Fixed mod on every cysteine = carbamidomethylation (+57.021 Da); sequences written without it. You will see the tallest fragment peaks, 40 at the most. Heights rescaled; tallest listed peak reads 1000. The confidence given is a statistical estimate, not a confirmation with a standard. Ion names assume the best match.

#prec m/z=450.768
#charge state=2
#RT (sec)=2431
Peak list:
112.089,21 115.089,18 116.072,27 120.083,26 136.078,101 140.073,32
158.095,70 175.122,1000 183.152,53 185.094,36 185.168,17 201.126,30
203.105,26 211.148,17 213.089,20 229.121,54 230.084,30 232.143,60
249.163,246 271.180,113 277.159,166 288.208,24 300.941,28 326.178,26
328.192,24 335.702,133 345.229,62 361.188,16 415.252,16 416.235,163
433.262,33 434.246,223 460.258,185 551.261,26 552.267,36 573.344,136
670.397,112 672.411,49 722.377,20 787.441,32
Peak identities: y1 175.12; y2 232.14; y3 361.19; y4 460.26; y5 573.34; y6 672.41; y7 787.44; b2 229.12; b3 328.19; y1-17 158.10; a2 201.13; R-17 immonium 112.09
Candidates, best first:
#1 LDVIVEGR (99%)
Modifications: none; Monoisotopic mass: 899.5076 Da; Share of listed intensity explained: 48%; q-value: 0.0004; From protein: Ethanolamine utilization protein EutQ (eutQ, A0A1D2KQP0); Position in protein: 102-109; Protein's organism: Brochothrix thermosphacta; Neutral mass: 899.521 Da; Stretches of unproven order: none

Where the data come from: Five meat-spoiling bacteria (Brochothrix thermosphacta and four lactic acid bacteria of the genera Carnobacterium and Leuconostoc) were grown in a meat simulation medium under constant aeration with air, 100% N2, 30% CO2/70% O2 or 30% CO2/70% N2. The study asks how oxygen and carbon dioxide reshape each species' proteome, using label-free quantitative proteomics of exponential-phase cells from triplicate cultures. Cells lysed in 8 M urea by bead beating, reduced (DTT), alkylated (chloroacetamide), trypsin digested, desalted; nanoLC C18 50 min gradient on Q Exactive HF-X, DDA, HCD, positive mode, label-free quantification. Experimental condition: material: bacterial cells; medium: meat simulation medium; time: exponential growth phase. Protease for the digest: trypsin. Instrument used: Q Exactive HF-X. Fragmentation used: HCD.